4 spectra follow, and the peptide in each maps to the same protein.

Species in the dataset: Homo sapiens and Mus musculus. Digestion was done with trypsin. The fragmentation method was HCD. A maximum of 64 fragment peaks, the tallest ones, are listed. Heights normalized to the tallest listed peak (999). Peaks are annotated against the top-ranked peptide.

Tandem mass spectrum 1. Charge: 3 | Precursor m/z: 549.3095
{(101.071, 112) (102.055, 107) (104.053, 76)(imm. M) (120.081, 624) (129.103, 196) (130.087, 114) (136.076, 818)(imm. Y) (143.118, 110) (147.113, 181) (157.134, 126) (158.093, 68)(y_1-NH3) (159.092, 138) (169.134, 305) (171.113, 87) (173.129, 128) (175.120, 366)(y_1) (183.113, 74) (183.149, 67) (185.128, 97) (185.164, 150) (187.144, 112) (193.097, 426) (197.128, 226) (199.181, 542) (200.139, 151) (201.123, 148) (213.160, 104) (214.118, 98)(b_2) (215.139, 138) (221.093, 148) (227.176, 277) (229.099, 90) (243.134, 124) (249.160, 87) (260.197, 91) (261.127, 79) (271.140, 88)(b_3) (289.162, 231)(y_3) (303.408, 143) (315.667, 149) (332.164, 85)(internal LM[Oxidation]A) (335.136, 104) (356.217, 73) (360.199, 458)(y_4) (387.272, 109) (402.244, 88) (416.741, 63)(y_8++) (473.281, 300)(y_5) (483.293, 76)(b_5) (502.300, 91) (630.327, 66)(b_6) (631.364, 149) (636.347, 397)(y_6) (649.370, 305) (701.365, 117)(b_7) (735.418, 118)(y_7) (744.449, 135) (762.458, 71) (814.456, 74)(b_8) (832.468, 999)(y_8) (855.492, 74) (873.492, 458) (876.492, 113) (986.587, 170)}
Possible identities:
1) VNGVLM[Oxidation]ALPVYLAGGR (confidence 0.99)

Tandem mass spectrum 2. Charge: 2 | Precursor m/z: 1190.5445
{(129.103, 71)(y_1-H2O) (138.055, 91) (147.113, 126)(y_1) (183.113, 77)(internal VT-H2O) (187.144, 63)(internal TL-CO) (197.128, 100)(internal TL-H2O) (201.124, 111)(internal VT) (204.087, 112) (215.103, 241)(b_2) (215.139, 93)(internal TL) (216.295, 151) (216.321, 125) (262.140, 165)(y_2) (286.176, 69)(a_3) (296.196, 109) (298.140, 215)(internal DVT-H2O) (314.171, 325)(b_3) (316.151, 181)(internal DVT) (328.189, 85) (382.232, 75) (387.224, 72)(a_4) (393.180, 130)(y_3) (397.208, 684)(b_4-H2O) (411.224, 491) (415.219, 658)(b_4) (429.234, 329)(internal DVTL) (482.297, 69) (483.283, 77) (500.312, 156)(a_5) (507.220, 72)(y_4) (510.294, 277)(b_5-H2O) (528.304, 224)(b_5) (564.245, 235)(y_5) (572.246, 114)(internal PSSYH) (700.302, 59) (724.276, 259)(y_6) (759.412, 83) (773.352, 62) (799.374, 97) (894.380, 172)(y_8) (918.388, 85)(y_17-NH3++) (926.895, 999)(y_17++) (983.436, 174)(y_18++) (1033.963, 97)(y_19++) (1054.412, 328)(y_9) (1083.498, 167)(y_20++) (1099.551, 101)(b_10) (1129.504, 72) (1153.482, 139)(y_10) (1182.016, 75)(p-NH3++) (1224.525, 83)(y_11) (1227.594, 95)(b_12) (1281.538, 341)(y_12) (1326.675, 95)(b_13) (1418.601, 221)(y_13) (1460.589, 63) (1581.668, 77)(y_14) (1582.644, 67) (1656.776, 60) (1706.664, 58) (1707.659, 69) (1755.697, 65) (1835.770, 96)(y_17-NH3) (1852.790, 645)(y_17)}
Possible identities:
1) VDVTLPSSYHGAVC[Carbamidomethyl]GLC[Carbamidomethyl]GNMDK (confidence 0.99)

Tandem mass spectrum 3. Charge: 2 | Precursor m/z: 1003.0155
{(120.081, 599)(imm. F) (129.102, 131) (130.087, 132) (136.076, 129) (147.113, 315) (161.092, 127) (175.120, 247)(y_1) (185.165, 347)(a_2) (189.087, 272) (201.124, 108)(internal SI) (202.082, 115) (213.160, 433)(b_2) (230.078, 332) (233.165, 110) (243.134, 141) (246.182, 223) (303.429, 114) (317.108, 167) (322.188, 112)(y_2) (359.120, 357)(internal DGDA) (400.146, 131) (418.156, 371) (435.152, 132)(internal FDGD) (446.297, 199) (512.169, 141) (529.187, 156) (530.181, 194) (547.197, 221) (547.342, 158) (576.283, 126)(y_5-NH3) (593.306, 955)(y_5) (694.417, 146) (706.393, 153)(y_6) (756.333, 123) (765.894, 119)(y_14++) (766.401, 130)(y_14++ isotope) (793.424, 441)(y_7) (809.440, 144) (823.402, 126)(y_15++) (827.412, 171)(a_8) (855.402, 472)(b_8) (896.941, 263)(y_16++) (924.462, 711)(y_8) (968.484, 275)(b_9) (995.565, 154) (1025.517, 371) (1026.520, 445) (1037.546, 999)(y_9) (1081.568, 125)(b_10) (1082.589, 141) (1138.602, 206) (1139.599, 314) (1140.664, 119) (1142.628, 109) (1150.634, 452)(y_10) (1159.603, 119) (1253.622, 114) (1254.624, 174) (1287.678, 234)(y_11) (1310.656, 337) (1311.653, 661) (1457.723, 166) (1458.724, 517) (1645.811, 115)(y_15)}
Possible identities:
1) VLFDGDAHILMSIPSSFR (confidence 0.99)

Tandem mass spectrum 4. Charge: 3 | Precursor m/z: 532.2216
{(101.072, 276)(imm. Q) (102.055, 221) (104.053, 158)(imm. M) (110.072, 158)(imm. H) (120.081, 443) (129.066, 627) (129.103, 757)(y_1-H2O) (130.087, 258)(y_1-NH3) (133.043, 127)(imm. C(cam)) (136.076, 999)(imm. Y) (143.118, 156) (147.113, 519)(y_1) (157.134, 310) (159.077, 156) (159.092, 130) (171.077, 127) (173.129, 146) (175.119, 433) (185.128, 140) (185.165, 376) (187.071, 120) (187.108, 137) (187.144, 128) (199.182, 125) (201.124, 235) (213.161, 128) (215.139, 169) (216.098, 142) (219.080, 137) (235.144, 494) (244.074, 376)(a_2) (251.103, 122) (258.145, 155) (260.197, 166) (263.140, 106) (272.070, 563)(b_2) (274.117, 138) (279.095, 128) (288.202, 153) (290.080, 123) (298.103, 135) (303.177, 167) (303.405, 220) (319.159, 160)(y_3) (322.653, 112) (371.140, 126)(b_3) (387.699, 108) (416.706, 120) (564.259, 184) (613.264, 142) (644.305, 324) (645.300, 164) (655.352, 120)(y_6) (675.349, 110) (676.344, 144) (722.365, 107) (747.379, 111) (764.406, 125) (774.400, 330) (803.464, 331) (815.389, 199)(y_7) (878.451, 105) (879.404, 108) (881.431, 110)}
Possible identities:
1) [Gln->pyro-Glu]-QC[Carbamidomethyl]VYDMC[Carbamidomethyl]AHKGDK (confidence 0.99)

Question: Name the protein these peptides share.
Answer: Mucin-2 (Fcgbp, E9Q9C6, Mus musculus).